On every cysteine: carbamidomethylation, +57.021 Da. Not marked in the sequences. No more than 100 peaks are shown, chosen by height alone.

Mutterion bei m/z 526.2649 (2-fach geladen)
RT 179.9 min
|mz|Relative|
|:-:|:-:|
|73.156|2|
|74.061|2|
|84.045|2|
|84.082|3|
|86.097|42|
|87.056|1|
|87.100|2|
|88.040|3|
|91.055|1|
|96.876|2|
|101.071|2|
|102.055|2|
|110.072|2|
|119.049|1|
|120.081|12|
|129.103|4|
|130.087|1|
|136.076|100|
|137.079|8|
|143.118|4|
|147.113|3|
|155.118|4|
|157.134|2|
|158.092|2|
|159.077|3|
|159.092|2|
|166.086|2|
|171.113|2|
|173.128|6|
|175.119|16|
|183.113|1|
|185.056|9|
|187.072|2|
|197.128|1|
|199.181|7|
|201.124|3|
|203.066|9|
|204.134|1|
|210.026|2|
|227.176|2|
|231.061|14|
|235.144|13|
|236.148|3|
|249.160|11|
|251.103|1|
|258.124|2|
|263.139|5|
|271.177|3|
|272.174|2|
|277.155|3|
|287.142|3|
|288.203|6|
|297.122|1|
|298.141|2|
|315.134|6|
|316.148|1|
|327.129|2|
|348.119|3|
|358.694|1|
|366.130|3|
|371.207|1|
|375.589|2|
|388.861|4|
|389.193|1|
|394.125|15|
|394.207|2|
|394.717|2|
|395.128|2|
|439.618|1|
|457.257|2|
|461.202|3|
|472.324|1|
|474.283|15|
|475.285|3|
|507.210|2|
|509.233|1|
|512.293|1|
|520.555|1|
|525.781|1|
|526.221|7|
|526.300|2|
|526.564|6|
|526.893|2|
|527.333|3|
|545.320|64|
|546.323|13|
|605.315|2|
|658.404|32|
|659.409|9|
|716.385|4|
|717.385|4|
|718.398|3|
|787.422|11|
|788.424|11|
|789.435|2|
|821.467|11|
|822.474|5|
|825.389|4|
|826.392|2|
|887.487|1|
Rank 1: DDYIAWLR
Confidence: secure
Other contenders: none
Modifications: none
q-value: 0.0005
Measured neutral mass: 1050.515 Da
Matched peaks:
m/z 136.076: imm(Y)
m/z 545.320: y4+
m/z 86.097: imm(L/I)
m/z 658.404: y5+
m/z 175.119: y1+
m/z 474.283: y3+
m/z 394.125: b3+
m/z 231.061: b2+
m/z 546.323: y4+ 13C
m/z 249.160: YI-CO internal
m/z 821.467: y6+
m/z 659.409: y5+ 13C
m/z 203.066: a2+
m/z 137.079: imm(Y) 13C
m/z 288.203: y2+
m/z 822.474: y6+ 13C
m/z 271.177: y2-NH3+
m/z 88.040: a1+
m/z 475.285: y3+ 13C
m/z 366.130: a3+
m/z 277.155: YI internal
m/z 395.128: b3+ 13C
m/z 457.257: y3-NH3+
m/z 158.092: y1-NH3+
m/z 159.092: imm(W)
m/z 87.100: imm(L/I) 13C
m/z 258.124: AW internal
m/z 507.210: b4+
m/z 371.207: IAW internal

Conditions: Conditions of this sample: organism: Synechococcus; treatment: cyanophage infection. Proteolytic enzyme: trypsin. Spectra were recorded on Q Exactive using HCD fragmentation.